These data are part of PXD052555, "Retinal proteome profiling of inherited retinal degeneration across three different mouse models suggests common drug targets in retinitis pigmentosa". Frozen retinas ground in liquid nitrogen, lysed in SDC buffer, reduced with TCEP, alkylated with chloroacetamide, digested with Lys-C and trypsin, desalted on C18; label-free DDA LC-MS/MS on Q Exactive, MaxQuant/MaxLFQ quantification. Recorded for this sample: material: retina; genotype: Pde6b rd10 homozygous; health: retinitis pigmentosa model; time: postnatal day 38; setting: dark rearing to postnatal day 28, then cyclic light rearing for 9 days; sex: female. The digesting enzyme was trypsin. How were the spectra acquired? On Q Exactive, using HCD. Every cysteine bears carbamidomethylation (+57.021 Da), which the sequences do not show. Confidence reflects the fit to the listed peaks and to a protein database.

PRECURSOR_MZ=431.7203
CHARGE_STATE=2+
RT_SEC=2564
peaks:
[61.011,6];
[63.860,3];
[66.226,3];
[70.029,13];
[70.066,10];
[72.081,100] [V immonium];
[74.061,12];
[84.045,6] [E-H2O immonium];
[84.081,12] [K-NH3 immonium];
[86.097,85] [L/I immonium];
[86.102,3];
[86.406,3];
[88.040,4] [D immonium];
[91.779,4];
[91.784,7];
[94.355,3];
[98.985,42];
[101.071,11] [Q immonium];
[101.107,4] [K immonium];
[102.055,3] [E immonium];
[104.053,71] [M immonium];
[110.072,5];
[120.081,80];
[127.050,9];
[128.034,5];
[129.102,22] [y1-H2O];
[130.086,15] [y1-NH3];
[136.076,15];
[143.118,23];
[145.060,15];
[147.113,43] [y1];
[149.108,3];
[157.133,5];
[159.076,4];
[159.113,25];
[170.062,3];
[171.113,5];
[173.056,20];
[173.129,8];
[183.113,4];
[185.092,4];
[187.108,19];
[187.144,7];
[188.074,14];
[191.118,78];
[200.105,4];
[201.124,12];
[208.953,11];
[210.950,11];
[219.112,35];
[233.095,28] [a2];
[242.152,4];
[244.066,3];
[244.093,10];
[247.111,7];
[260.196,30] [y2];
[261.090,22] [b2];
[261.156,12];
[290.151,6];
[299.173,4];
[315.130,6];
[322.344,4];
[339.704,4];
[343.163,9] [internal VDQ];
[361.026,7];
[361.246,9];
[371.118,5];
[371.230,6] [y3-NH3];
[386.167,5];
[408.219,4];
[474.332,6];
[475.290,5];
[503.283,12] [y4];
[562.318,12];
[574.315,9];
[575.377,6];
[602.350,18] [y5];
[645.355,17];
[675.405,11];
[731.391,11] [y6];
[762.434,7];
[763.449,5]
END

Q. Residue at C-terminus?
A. Lysine, K.

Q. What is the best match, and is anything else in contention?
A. MEVDQLK
Probability correct: 0.98
Another precursor seems to contribute: VSISTLNK, 2+, precursor 431.26. Ions: b2 187.11, y2 261.16, y4 475.29, y5 562.32, y6 675.41, y7 762.43